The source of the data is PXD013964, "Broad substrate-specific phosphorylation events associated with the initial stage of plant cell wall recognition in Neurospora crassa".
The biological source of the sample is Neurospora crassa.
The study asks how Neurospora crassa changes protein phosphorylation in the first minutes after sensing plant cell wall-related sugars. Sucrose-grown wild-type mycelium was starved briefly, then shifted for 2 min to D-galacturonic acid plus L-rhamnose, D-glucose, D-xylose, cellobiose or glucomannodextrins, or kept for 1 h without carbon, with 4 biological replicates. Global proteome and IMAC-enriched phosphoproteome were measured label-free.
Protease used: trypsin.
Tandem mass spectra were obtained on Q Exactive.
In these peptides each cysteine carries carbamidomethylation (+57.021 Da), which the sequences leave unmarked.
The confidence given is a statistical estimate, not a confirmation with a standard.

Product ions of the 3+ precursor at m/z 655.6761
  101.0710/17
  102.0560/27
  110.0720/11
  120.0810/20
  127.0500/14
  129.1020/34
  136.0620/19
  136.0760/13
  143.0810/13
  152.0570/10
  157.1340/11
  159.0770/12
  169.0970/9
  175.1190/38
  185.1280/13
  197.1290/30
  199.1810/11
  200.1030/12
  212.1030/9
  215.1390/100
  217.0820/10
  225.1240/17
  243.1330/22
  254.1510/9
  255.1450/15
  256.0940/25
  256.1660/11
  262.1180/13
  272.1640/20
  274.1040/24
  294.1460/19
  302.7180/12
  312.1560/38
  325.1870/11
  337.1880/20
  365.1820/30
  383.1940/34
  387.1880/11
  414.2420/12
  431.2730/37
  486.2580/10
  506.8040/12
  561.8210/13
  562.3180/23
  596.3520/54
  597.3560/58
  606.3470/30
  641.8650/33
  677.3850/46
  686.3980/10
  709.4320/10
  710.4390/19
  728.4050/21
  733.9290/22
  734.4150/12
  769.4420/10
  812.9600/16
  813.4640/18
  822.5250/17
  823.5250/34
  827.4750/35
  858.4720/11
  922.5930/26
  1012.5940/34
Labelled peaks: y1 (175.1190), y3 (431.2730), b2 (243.1330), y3-NH3 (414.2420), y6-H3PO4 (728.4050), y7-H3PO4 (827.4750), y9-H3PO4 (1012.5940), y9-H3PO4(2+) (506.8040), y11-H3PO4(2+) (606.3470), y12-H3PO4(2+) (641.8650), y13-H3PO4(2+) (677.3850), y14-H3PO4(2+) (733.9290), y15-H3PO4(2+) (769.4420), y16-H3PO4(2+) (812.9600), b2-H2O (225.1240), b3-H2O (312.1560), b4-H2O (383.1940), b12-NH3(2+) (561.8210), a1 (102.0560), a2 (215.1390), int AA (143.0810), int AL-CO (157.1340), int SA (159.0770), int AL (185.1280), int AQ (200.1030), int ALA (256.1660), immonium Q (101.0710), y16-H3PO4(2+) isotope (813.4640)
Match: ELSALAAAQGKVS[+79.9663]LDKQR
Reliability: 99%
Formula: C80H142N25O30P; Calculated monoisotopic mass: 1964.0092 Da; Cleavages seen: 3 of 17; Protein: Inositol hexakisphosphate and diphosphoinositol-pentakisphosphate kinase (NCU07010, V5IPD8); Protein positions: 853-870; Organism: Neurospora crassa; Neutral mass: 1964.006 Da; Order not fixed by the main ion series: E1-L2, S3-D15, K16-Q17